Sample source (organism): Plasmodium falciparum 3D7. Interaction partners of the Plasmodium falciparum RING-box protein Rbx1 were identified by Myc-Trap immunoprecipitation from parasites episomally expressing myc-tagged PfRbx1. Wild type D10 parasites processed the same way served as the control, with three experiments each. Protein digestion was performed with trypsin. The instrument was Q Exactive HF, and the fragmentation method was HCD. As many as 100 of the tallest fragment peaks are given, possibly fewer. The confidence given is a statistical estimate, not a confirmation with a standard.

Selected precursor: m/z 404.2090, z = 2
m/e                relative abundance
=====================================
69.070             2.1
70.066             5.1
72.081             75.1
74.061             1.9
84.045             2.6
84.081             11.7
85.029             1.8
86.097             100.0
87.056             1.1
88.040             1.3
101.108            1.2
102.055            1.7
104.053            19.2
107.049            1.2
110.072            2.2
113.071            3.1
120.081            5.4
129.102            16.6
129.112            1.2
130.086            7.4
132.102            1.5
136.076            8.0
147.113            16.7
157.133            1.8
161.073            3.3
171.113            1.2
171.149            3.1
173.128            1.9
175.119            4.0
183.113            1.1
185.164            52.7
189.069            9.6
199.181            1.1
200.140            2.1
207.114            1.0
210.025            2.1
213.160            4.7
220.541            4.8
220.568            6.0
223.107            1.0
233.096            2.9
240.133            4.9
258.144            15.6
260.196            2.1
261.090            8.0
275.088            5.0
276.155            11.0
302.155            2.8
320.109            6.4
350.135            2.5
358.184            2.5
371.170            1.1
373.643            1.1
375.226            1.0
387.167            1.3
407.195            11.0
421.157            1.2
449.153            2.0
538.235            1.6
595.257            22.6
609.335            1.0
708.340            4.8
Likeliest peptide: VIGMMEK - confident
PTMs: none
Theoretical neutral mass: 806.4030 Da
Protein match: Heat shock protein 90, putative (PF3D7_1443900, Q8IL32)
Organism: Plasmodium falciparum
Residues the ladder does not order: none
Annotation:
- 147.113: y1
- 276.155: y2
- 407.195: y3
- 538.235: y4
- 595.257: y5
- 708.340: y6
- 213.160: b2
- 129.102: y1-H2O
- 130.086: y1-NH3
- 258.144: y2-H2O
- 185.164: a2
- 161.073: internal-GM-CO
- 171.113: internal-IG
- 189.069: internal-GM
- 233.096: internal-ME-CO
- 261.090: internal-ME
- 302.155: internal-IGM
- 320.109: internal-GMM
- 449.153: internal-GMME
- 72.081: immonium V
- 84.045: immonium E-H2O
- 84.081: immonium K-NH3
- 86.097: immonium L/I
- 101.108: immonium K
- 102.055: immonium E
- 104.053: immonium M